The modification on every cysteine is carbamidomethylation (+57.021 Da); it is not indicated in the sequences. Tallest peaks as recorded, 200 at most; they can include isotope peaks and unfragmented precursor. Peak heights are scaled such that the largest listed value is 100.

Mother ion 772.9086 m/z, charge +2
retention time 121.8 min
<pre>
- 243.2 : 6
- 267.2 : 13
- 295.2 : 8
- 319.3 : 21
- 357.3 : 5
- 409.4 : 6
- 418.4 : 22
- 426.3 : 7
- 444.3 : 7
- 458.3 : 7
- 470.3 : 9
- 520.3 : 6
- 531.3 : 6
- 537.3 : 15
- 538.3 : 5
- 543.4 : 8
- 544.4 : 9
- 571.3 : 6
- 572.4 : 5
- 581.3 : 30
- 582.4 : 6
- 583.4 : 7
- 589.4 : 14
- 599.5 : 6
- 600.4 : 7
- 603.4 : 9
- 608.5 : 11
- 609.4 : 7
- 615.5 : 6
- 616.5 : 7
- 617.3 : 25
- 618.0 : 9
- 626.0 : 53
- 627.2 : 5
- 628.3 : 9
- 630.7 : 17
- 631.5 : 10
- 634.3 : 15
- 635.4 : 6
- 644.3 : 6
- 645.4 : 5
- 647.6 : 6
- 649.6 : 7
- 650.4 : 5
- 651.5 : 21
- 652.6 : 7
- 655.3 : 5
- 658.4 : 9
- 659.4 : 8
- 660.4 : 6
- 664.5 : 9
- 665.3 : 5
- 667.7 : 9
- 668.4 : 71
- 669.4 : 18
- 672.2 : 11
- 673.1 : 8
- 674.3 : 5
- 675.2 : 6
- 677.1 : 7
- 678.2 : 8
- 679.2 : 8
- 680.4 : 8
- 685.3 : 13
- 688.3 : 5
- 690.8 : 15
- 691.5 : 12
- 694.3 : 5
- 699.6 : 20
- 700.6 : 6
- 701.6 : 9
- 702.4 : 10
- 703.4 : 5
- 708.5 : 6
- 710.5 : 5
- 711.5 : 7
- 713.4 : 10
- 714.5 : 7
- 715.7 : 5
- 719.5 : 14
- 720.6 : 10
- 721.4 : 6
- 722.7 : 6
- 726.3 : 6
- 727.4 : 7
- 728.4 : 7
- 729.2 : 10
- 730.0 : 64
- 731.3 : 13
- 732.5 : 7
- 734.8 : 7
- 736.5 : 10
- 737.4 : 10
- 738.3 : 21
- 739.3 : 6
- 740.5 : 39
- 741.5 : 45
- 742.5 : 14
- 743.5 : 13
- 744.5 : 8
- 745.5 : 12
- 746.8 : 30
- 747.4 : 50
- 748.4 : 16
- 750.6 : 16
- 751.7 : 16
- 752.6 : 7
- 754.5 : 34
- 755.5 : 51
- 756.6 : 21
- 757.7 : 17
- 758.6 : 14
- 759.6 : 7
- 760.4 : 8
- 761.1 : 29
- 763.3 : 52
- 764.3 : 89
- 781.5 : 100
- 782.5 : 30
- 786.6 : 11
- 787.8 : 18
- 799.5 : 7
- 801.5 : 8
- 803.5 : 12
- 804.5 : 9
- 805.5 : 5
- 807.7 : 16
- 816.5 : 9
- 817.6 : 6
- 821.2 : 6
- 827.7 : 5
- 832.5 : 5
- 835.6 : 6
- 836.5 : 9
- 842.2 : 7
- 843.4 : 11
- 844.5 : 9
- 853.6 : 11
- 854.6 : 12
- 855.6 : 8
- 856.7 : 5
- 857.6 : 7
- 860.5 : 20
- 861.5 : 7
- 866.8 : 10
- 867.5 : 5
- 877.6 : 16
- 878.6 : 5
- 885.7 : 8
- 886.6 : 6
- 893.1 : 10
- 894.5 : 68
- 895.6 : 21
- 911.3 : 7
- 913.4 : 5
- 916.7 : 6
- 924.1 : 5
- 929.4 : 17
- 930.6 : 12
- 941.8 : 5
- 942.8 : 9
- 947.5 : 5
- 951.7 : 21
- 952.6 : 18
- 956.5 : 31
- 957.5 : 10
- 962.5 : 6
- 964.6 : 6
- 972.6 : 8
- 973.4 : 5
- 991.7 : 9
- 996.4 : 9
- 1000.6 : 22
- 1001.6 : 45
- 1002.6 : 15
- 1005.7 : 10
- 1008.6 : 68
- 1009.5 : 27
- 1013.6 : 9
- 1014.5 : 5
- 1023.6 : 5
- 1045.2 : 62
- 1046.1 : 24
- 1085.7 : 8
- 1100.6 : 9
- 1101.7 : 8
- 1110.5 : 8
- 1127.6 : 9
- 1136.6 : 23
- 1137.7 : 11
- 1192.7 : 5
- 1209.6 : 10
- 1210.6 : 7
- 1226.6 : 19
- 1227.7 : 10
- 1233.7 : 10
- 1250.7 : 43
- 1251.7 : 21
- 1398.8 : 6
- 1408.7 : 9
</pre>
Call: FFNQNILSYVTAK
Estimated confidence: 99%
Intensity explained: 28%; Bonds covered: 10 of 12; Neutral mass: 1543.803 Da; Stretches of unproven order: T11-A12
Peak identities:
319.3  y3
581.3  y5
668.4  y6
781.5  y7
894.5  y8
1008.6  y9
1136.6  y10
1250.7  y11
626.0  y11++
295.2  b2
537.3  b4
964.6  b8
1127.6  b9
1226.6  b10
1398.8  b12
1233.7  y11-NH3
520.3  b4-NH3
634.3  b5-NH3
860.5  b7-NH3
947.5  b8-NH3
1110.5  b9-NH3
1209.6  b10-NH3
267.2  a2
538.3  b4 isotope
582.4  y5 isotope
635.4  b5-NH3 isotope
669.4  y6 isotope
782.5  y7 isotope
861.5  b7-NH3 isotope
895.6  y8 isotope
1009.5  y9 isotope
1137.7  y10 isotope
1210.6  b10-NH3 isotope
1227.7  b10 isotope
1251.7  y11 isotope

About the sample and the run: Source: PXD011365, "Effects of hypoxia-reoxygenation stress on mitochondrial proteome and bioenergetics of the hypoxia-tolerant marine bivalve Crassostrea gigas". Sample from Magallana gigas. The sample: material: gill mitochondria; extract: phosphoprotein-enriched mitochondrial proteins. Cleavage enzyme: trypsin. The fragmentation method was CID. The fragment scans are low resolution (about ±0.5 m/z).